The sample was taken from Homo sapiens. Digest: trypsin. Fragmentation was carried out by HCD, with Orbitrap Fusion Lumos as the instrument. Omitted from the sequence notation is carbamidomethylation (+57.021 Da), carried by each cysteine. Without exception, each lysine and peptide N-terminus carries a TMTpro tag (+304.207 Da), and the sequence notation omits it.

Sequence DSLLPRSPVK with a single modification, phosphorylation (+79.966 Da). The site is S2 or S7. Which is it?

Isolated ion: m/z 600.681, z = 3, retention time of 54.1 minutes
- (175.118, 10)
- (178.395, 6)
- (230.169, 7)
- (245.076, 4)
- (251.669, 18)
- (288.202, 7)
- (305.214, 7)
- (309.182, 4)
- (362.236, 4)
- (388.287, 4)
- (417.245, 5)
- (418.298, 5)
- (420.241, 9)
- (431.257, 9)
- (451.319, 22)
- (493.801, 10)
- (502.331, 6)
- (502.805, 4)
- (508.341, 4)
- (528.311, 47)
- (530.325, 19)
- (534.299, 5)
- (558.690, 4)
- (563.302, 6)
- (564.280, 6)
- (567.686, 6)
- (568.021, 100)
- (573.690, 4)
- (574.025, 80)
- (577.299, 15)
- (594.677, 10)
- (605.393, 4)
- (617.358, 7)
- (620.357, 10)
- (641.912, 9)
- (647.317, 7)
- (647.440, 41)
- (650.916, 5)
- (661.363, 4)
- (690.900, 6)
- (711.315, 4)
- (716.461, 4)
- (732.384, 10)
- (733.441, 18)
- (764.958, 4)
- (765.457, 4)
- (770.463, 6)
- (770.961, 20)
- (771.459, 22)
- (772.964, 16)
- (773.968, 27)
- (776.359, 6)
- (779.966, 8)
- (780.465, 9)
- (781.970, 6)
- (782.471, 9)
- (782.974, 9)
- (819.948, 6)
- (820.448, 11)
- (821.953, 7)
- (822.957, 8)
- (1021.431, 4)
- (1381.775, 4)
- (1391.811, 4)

Checked against b6 2+ at 493.801, b3 at 620.357 and b4 at 733.441: S7 fits, no fit for S2. The residue carrying it is S7: DSLLPRS[Phospho]PVK.

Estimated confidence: 0.99
Explained peaks:
ion	m/z
whole tag	305.21
b1	420.24
y1	451.32
b6 2+	493.80
b7-H3PO4 2+	528.31
y6 2+	534.30
parent-H3PO4 3+	568.02
b7 2+	577.30
parent-H2O 3+	594.68
b3	620.36
y9-H3PO4 2+	641.91
y3	647.44
y9 2+	690.90
y4-H3PO4	716.46
b4	733.44